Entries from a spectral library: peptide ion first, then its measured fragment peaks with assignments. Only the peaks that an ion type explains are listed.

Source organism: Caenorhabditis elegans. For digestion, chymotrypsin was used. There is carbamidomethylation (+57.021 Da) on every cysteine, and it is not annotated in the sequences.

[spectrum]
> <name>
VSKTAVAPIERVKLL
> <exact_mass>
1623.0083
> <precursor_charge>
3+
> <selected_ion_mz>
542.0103
143.118|5 int AV-CO
145.097|4 int TA-CO
159.113|6 a2
171.113|8 int AV
173.092|13 int TA
187.108|4 b2
198.124|5 int SK-H2O
216.134|22 int SK
245.186|7 y2
254.150|3 int TAV-H2O
272.161|17 int TAV
297.192|2 b3-H2O
315.203|5 b3
317.182|3 int SKT
343.198|4 int TAVA
400.256|3 int KTAV
416.251|4 b4
459.292|3 a5
469.279|5 b5-H2O
487.288|6 b5
513.313|3 int ERVK
586.357|4 b6
628.452|4 y5
639.383|3 b7-H2O
657.394|5 b7
723.453|25 int PIERVK
739.485|3 y6-H2O
757.495|14 y6
870.579|14 y7
949.624|3 y8-H2O
967.632|100 y8
1038.670|44 y9
1137.739|13 y10
1208.778|8 y11
1291.811|4 y12-H2O
1309.823|11 y12
1437.916|5 y13
ID confidence: high

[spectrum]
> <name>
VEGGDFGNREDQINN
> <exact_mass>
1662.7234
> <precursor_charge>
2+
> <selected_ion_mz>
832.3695
201.124|81 a2
228.135|10 int IN
229.093|9 y2-H2O
229.119|52 b2
230.077|56 y2-NH3
244.093|8 int DQ
247.104|44 y2
286.140|9 b3
343.161|7 b4
359.120|5 int EGGD
440.180|5 b5-H2O
458.190|6 b5
888.417|6 y7
1002.466|5 y8
1033.473|6 a10
1042.456|19 y9-NH3
1059.485|16 y9
1061.467|7 b10
1158.483|9 b11-H2O
1176.493|95 b11
1189.525|38 y10-NH3
1206.549|27 y10
1276.559|19 a12
1286.542|8 b12-H2O
1303.570|18 y11-H2O
1304.554|100 b12
1321.581|10 y11
1389.642|55 a13
1417.637|15 b13
1418.600|40 y13-NH3
1435.620|32 y13
1547.640|6 y14-NH3
ID confidence: high

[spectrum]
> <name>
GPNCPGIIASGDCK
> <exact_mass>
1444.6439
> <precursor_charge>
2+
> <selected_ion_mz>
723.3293
127.087|36 a2
129.102|100 y1-H2O
130.087|14 y1-NH3
133.043|17 imm. C(cam)
147.113|14 y1
155.082|96 b2
268.166|41 int PGI
269.125|52 b3
289.134|14 y2-H2O
307.144|99 y2
422.172|17 y3
429.154|29 b4
479.194|27 y4
566.226|83 y5
637.263|90 y6
750.347|65 y7
920.451|26 y9
1017.506|94 y10
ID confidence: high

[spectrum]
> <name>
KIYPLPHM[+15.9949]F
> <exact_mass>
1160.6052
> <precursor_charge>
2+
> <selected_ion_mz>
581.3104
110.071|21 imm. H
120.081|14 imm. F
136.076|14 imm. Y
166.086|13 y1
214.192|8 a2
224.176|9 b2-H2O
242.187|11 b2
249.124|17 y2-CH4SO
313.122|29 y2
374.209|8 int IYP
377.255|18 a3
382.155|17 int PHM[+15.9949]
386.183|9 y3-CH4SO
387.240|19 b3-H2O
388.223|8 b3-NH3
405.251|14 b3
425.253|10 b7²⁺
445.256|13 int PLPH
450.182|27 y3
483.236|68 y4-CH4SO
529.224|10 y4-H2O
547.234|100 y4
615.388|15 b5
660.317|11 y5
693.374|23 y6-CH4SO
712.440|10 b6
757.372|28 y6
856.437|33 y7-CH4SO
920.437|23 y7
ID confidence: high

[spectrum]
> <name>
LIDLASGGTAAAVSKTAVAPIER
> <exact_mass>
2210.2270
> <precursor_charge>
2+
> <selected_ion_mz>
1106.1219
175.119|15 y1
185.128|6 int LA
199.180|26 a2
201.123|10 int ID-CO
227.175|21 b2
229.118|18 int ID
300.156|25 int DLA
304.161|4 y2
342.203|100 b3
411.225|5 int APIE
413.240|31 int IDLA
427.292|11 a4
455.287|10 b4
497.272|13 y4-NH3
498.333|4 a5
514.299|43 y4
526.325|7 b5
585.337|47 y5
684.406|19 y6
755.443|24 y7
810.439|5 b9-H2O
856.492|44 y8
881.478|5 b10-H2O
952.511|4 b11-H2O
984.586|20 y9
1071.619|90 y10
1170.687|58 y11
1241.724|69 y12
1295.737|4 y13-NH3
1312.763|68 y13
1383.800|47 y14
1456.804|4 b16
1484.848|26 y15
1524.853|5 y16-NH3
1541.869|32 y16
1580.878|5 y17-H2O
1598.891|59 y17
1626.909|5 b18
1667.918|8 y18-H2O
1685.921|92 y18
1739.939|5 y19-NH3
1756.963|46 y19
1870.052|10 y20
1985.077|14 y21
ID confidence: high